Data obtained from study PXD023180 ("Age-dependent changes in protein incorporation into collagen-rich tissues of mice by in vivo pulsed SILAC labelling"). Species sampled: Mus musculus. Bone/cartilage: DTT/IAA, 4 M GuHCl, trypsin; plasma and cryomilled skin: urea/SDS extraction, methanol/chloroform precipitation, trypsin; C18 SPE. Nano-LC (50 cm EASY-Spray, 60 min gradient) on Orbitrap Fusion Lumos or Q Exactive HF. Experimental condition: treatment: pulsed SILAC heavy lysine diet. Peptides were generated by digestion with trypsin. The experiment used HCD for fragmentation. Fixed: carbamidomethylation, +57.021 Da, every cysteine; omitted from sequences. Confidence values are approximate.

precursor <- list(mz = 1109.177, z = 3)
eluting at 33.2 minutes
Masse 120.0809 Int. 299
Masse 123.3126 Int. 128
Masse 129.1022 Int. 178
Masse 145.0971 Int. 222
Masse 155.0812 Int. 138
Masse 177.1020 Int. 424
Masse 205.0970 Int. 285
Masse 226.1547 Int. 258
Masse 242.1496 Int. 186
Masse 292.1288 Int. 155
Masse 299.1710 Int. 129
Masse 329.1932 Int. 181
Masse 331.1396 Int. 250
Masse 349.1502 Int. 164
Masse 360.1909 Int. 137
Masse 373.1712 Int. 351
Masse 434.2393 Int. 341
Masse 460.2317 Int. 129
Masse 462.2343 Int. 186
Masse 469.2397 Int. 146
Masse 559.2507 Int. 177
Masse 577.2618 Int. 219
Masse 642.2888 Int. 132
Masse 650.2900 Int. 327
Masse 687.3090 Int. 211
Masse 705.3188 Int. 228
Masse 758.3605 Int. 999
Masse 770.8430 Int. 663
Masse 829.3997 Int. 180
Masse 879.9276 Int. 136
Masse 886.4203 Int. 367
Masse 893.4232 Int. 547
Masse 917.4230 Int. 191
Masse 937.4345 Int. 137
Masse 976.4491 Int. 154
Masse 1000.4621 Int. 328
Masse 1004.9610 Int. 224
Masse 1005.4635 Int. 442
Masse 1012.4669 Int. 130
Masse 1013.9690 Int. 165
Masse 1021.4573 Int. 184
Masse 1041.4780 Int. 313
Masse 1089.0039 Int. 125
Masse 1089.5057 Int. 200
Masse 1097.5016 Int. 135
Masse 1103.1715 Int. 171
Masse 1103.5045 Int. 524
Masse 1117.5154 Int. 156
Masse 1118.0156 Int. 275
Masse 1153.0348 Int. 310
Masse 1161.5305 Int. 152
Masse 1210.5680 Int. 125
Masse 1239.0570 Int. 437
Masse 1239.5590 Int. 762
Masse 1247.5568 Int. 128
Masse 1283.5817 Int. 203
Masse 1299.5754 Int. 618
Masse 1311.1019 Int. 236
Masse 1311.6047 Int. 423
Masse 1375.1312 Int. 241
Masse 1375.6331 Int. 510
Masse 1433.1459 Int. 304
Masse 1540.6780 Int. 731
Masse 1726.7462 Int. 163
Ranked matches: no peptide assigned